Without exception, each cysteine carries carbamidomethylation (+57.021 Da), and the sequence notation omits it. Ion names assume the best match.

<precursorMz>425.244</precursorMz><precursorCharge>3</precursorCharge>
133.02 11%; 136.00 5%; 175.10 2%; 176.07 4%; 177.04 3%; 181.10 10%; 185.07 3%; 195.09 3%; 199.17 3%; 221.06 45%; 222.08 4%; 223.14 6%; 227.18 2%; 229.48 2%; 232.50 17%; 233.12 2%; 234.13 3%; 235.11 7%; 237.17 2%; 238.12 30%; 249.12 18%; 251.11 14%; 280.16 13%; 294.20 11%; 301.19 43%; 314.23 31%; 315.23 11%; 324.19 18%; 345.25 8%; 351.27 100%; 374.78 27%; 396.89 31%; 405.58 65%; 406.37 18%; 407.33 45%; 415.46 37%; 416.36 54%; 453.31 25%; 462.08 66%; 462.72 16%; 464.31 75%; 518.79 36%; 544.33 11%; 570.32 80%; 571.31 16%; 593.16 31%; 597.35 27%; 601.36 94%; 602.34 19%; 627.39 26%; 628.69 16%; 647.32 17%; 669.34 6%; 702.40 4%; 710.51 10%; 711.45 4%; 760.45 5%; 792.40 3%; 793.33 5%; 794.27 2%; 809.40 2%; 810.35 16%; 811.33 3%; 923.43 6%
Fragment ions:
181.10: y1 +R(+6)
238.12: y2 +G
351.27: y3 +I
464.31: y4 +L
627.39: y5 +Y
314.23: y5(2+)
647.32: b6
324.19: b6(2+)
810.35: b7 +Y
405.58: b7(2+)
923.43: b8 +L
462.08: b8(2+)
518.79: b9(2+) +I
792.40: b7-H2O
793.33: b7-NH3
396.89: b7-H2O(2+)
453.31: b8-H2O(2+)
136.00: imm Y
794.27: b7-NH3+i
811.33: b7+i
Hits:
#1 QK(+4)ADEAYLIGR(+6) (firm)
Molecular formula: C49[13C]6H86[2H]4N16O18
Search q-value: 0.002
From protein: Pyruvate carboxylase, mitochondrial (PC, P11498)
Residues: 78-88
Protein's organism: Homo sapiens
Neutral mass: 1272.710 Da
Order taken from the database: Q1-A6

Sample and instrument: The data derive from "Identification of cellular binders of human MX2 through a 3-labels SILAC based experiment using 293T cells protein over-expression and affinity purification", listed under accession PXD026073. Organism: Homo sapiens. Sample conditions: strain: 293T; material: cell lysate; extract: streptavidin affinity purification. The enzyme used for digestion was trypsin. Data were collected on LTQ Orbitrap Velos. The fragment scans are low resolution (about ±0.5 m/z).